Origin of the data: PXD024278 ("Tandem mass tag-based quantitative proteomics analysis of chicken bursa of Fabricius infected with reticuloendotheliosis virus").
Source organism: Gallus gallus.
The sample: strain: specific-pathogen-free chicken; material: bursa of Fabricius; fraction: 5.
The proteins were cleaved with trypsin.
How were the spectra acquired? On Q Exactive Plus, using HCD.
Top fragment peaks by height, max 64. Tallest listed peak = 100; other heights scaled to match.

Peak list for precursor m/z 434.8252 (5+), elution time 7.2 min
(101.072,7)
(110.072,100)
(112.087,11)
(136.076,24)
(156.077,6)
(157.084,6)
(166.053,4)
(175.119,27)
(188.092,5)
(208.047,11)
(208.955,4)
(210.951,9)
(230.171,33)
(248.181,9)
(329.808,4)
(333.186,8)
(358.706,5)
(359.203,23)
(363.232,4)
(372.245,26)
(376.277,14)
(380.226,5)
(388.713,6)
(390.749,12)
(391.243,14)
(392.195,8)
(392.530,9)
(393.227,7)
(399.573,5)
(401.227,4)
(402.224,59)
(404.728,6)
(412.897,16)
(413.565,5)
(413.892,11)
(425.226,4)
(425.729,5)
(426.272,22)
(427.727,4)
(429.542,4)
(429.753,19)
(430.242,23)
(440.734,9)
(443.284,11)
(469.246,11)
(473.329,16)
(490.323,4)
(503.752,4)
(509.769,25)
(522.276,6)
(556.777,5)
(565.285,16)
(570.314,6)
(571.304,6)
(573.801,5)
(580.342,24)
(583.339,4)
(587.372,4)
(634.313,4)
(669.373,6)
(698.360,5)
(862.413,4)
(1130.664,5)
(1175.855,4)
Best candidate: [TMT6plex]-AAAHHYGSQC[Carbamidomethyl]DRPNK[TMT6plex] (prob. 0.99)
PTMs: a TMT 6/10/11-plex tag on the N-terminus, carbamidomethylation on C10 and a TMT 6/10/11-plex tag on K15
Precursor error: -0.3 ppm
Explained intensity: 48%
Bonds covered: 12 of 14
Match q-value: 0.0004
Protein: NADH dehydrogenase [ubiquinone] 1 alpha subcomplex subunit 8 (NDUFA8, A0A8V1ADS5)
Residues: 27-41
Organism: Gallus gallus
Observed mass: 2169.090 Da
What each peak is: Imm-H (110.072) | cleaved tag (230.171) | b2 (372.245) | y6++ (509.769) | b4 (580.342) | Imm-Y (136.076) | b5++ (359.203) | y5++ (429.753) | y7-NH3++ (565.285) | y1 (376.277) | Imm-R-NH3 (112.087) | b7++ (469.246) | b3 (443.284) | b6++ (440.734) | Imm-Q (101.072) | y7++ (573.801) | y3 (587.372) | b8-H2O++ (503.752) | y2 (490.323)